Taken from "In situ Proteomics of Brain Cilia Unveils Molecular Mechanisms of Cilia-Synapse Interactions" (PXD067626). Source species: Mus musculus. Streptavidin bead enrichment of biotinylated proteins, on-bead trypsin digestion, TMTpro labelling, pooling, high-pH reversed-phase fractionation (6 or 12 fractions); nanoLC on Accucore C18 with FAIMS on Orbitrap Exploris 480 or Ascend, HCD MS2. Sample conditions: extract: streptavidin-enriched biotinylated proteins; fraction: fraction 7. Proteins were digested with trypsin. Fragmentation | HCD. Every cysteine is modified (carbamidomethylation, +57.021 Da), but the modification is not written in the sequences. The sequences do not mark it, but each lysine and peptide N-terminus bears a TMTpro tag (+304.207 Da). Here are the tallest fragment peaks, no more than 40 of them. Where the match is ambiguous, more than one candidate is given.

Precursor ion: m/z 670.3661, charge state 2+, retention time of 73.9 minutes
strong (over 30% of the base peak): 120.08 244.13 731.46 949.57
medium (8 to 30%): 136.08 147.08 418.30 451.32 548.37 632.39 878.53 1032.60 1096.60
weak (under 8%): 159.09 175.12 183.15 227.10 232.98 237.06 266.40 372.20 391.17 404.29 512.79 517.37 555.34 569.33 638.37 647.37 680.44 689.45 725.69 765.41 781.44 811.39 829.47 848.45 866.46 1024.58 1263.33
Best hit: VIDVFAM(ox)PQ
Confidence: confident
PTMs: oxidation on M7
Precursor mass error: -0.1 ppm
Matched intensity: 63%
Cleavages seen: 8 of 8
Protein's organism: Mus musculus
Termini: one end was not made by the enzyme
Residues the ladder does not order: none
Annotated peaks:
y1 +Q	147.08
y2 +P	244.13
y3 +M(ox)	391.17
b1 +V	404.29
b2 +I	517.37
b3 +D	632.39
b4 +V	731.46
b5 +F	878.53
b6 +A	949.57
b7 +M(ox)	1096.60
y2-NH3	227.10
b7-CH4SO	1032.60
precursor-CH4SO++	638.37
imm F	120.08